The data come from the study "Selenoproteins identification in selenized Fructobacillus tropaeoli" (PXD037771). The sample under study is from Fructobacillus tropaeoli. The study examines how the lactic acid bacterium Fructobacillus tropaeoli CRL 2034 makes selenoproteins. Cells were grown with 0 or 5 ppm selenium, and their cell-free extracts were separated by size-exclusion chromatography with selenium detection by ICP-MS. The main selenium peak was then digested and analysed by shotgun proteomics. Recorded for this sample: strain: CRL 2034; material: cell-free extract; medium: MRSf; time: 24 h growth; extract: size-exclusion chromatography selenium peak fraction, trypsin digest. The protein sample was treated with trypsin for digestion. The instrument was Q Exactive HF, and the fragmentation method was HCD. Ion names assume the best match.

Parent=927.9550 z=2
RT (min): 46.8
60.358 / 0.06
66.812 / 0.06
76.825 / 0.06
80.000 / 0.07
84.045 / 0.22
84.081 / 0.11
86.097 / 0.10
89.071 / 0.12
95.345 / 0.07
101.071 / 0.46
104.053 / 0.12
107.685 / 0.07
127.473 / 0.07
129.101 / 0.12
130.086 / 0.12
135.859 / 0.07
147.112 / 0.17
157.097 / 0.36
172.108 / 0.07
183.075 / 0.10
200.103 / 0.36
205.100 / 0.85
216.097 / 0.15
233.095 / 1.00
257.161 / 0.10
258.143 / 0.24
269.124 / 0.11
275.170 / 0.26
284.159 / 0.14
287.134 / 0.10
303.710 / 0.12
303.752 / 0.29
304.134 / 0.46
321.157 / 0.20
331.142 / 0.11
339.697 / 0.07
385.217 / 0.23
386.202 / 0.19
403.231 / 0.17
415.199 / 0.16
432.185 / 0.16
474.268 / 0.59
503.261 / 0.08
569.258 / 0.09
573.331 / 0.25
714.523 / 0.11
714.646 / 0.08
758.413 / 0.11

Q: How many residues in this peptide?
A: Peptide length = 17 residues.

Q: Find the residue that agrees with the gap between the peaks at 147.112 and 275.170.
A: The peaks are 128.058 apart, matching glutamine (Q) with residue mass 128.059.

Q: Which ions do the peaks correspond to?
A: imm Q-NH3 at 84.045, imm K-NH3 at 84.081, imm L/I at 86.097, imm Q at 101.071, imm M at 104.053, y1-H2O at 129.101, y1-NH3 at 130.086, y1 at 147.112, int(AQ-CO) at 172.108, int(AQ) at 200.103, a2 at 205.100, int(QS) at 216.097, b2 at 233.095, y2-H2O at 257.161, y2-NH3 at 258.143, int(AQS-H2O) at 269.124, y2 at 275.170, int(AQS) at 287.134, b3 at 304.134, int(MAQ) at 331.142, y3-H2O at 385.217, y3-NH3 at 386.202, y3 at 403.231, b4 at 432.185, y4 at 474.268, y5 at 573.331, y7 at 758.413

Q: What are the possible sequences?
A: TMAQSLTSNYGQVAQQK
Probability correct: 99%

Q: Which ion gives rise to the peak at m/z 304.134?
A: m/z 304.134 is assigned as b3, that is, the first 3 residues (TMA), charge 1+.

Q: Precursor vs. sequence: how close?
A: Error in ppm: +0.7 (calculated m/z 927.9544).